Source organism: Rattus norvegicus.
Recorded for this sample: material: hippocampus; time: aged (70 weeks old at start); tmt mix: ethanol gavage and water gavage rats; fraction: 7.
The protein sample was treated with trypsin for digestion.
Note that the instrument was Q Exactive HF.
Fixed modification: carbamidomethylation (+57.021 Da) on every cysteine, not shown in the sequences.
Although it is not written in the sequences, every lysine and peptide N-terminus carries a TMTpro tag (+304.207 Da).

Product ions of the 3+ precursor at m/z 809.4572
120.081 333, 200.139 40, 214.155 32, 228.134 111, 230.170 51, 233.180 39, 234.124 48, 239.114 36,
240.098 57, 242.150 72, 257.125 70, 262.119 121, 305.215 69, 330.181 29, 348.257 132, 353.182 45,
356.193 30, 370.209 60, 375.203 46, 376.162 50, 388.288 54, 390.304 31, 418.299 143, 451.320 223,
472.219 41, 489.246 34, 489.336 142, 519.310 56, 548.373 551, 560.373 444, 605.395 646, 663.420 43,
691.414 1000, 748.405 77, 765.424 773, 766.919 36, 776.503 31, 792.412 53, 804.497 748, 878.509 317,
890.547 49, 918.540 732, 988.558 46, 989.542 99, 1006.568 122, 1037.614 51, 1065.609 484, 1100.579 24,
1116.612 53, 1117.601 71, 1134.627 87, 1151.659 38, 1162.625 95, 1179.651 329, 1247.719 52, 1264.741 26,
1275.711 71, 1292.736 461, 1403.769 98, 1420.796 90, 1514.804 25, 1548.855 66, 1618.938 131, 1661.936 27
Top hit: LAAMLNFNLQQLCGPK - 0.99
Modifications: only the fixed ones | Intensity explained: 91% | Cleavages seen: 15 of 15 | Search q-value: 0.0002 | From protein: Ubiquitin conjugation factor E4 (Ube4b, A0A8I6GAW9) | Location: 1203-1218 | Protein's organism: Rattus norvegicus
Peak identities: 451.320: y1, 548.373: y2, 605.395: y3, 765.424: y4, 878.509: y5, 1006.568: y6, 1134.627: y7, 1247.719: y8, 418.299: b1, 489.336: b2, 560.373: b3, 691.414: b4, 804.497: b5, 918.540: b6, 1065.609: b7, 1179.651: b8, 1292.736: b9, 1420.796: b10, 1548.855: b11, 1661.936: b12, 748.405: y4-NH3, 989.542: y6-NH3, 1117.601: y7-NH3, 1162.625: b8-NH3, 1275.711: b9-NH3, 1403.769: b10-NH3, 390.304: a1, 663.420: a4, 776.503: a5, 890.547: a6, 1037.614: a7, 1151.659: a8, 1264.741: a9, 200.139: LN-CO internal, 214.155: LQ-CO internal, 228.134: LN internal, 234.124: NF-CO internal, 242.150: LQ internal, 257.125: QQ internal, 262.119: NF internal, 356.193: NLQ internal, 370.209: LQQ internal, 375.203: LNF internal, 376.162: NFN internal, 489.246: LNFN internal, 120.081: F immonium, 305.215: cleaved tag